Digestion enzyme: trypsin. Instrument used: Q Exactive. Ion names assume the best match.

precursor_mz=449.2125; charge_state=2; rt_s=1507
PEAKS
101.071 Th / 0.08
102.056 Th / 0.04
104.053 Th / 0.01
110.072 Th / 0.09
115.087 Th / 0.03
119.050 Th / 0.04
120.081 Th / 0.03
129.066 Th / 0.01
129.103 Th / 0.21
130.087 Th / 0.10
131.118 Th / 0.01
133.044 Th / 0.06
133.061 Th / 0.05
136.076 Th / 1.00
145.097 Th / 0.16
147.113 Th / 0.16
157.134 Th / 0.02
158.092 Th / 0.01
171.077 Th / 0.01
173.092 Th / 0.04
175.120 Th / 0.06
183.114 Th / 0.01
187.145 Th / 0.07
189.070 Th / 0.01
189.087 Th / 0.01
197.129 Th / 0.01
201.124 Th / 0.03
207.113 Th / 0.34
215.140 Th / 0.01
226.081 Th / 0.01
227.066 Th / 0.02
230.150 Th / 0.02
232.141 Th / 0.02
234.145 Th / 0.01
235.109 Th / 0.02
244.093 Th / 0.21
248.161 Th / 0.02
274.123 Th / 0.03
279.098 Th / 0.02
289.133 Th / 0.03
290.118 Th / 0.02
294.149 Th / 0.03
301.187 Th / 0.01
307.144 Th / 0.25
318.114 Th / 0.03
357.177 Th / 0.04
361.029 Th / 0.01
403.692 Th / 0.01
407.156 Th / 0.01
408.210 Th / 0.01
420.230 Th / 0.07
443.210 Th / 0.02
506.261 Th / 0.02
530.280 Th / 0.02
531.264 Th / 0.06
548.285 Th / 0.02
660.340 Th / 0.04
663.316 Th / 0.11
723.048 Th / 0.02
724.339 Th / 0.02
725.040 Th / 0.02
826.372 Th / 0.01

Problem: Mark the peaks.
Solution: y1 = 147.11, y2 = 307.14, y3 = 420.23, y4 = 548.29, y5 = 663.32, y6 = 826.37, b2 = 235.11, y1-H2O = 129.10, y1-NH3 = 130.09, y2-H2O = 289.13, y2-NH3 = 290.12, y4-H2O = 530.28, y4-NH3 = 531.26, a2 = 207.11, int DQ = 244.09, int LC[+57.0215] = 274.12, int YD = 279.10, int DQL = 357.18, int YDQ = 407.16, imm(Q) = 101.07, imm(C(cam)) = 133.04, imm(Y) = 136.08

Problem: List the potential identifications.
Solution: {"AYDQLC[+57.0215]K": "99%"}

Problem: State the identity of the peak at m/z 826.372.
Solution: m/z 826.372 represents y6, namely the last 6 residues (YDQLCK), charge 1+.